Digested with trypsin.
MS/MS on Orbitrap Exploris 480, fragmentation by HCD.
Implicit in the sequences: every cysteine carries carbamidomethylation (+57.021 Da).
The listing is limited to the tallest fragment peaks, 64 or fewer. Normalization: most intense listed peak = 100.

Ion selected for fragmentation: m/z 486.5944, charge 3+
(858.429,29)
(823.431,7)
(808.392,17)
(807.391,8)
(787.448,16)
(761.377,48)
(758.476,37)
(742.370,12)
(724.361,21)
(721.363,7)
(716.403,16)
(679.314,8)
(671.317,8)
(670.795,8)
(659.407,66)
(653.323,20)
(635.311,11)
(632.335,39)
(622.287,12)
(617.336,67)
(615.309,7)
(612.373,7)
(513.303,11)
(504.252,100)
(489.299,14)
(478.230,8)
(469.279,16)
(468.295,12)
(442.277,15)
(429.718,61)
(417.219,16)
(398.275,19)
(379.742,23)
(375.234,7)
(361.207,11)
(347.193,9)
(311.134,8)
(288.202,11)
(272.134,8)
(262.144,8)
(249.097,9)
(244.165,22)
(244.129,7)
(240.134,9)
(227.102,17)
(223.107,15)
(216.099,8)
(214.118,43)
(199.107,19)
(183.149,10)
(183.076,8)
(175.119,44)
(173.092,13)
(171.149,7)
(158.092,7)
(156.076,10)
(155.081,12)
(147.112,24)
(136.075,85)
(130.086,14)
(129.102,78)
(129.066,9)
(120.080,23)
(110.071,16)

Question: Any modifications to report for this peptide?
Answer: No, there is none to report.

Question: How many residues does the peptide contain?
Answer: Number of residues: 13.

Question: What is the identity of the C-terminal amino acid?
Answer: R, arginine.

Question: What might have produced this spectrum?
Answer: EAQDKVAVLSQNR - 99%

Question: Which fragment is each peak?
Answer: {"y1": 175.119, "y3": 417.219, "y4": 504.252, "y5": 617.336, "y6": 716.403, "y7": 787.448, "b7": 742.370, "y1-NH3": 158.092, "y2-NH3": 272.134, "b2-H2O": 183.076, "b3-H2O": 311.134, "b6-H2O": 653.323, "b7-H2O": 724.361, "b8-H2O": 823.431, "a2": 173.092, "internal KVAV": 398.275}
Apparently also in the isolation window: GGVVGIKVDK (2+), giving y1 147.112, b3 214.118, y3 361.207, y4 489.299, y6 659.407, y7 758.476